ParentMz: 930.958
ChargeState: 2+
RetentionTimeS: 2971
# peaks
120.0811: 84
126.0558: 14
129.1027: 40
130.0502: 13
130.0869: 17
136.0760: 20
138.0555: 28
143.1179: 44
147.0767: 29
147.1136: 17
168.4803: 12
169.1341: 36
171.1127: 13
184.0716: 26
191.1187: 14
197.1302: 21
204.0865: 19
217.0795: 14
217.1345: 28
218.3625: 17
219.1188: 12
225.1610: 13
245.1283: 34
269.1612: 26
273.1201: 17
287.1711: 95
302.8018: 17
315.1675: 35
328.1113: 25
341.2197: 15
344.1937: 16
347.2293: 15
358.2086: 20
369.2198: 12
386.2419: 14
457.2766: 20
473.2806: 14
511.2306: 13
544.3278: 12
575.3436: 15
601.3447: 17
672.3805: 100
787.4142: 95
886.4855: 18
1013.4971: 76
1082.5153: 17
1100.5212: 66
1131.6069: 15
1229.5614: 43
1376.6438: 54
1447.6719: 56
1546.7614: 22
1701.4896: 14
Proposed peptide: GSGIVAFESPEDARNAIQ
Confidence: 98%
Modifications: none
Elemental formula: C79H125N23O29
Matched intensity: 58%
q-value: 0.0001
Order taken from the database: G1-I4, P10-E11, R14-I17
Assignments: immonium F at 120.08, y1-NH3 at 130.05, GI-CO internal at 143.12, y1 at 147.08, GI internal at 171.11, b3-H2O at 184.07, a4 at 287.17, b4 at 315.17, GIVA internal at 341.22, y5 at 601.34, y6 at 672.38, y7 at 787.41, y9 at 1013.50, y10-H2O at 1082.52, y10 at 1100.52, y11 at 1229.56, y12 at 1376.64, y13 at 1447.67, y14 at 1546.76

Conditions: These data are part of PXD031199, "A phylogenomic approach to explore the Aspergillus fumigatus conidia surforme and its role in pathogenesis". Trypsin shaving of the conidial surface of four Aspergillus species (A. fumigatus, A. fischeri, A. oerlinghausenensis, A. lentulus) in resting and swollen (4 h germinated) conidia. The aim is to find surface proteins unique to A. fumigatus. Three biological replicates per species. Sample details: material: conidial surface peptides (trypsin shaving); medium: potato dextrose agar. For digestion, trypsin was used. Analysis was carried out on Q Exactive HF.